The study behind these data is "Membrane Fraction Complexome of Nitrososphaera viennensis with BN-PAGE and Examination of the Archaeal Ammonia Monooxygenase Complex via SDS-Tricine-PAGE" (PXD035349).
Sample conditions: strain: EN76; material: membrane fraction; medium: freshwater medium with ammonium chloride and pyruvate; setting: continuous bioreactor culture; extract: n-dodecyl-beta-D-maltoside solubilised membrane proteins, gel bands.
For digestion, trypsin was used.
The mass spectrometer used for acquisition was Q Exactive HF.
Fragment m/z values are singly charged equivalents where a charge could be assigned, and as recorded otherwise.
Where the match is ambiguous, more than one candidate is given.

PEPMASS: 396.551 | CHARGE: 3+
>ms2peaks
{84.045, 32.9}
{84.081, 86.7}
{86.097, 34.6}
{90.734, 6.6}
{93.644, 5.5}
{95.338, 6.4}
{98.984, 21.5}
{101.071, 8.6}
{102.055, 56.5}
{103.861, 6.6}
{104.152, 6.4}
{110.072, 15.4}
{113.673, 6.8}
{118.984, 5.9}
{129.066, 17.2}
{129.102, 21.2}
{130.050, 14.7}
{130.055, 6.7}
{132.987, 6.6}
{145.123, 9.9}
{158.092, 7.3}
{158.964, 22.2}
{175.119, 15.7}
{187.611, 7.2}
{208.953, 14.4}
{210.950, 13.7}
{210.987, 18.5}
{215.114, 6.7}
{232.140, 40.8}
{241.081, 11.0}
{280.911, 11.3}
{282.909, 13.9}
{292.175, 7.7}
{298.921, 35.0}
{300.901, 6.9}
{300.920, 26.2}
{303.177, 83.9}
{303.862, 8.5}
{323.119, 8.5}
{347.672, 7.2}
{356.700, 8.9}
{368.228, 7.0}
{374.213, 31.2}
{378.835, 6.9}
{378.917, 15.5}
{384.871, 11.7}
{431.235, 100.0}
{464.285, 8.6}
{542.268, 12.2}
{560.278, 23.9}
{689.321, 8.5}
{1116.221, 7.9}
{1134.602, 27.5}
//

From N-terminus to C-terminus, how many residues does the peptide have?
Residues: 11.

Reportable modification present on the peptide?
No modifications to list.

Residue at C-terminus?
It is arginine (R).

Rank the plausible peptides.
{"KKLEEEGAAGR": 0.99}

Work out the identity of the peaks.
ion	m/z
immonium E-H2O	84.05
immonium K-NH3	84.08
immonium L/I	86.10
immonium E	102.06
b2^2	129.10
y1-NH3	158.09
y1	175.12
y4^2	187.61
y2-NH3	215.11
y2	232.14
y3	303.18
y4	374.21
y5	431.24
y6-H2O	542.27
y6	560.28
y7	689.32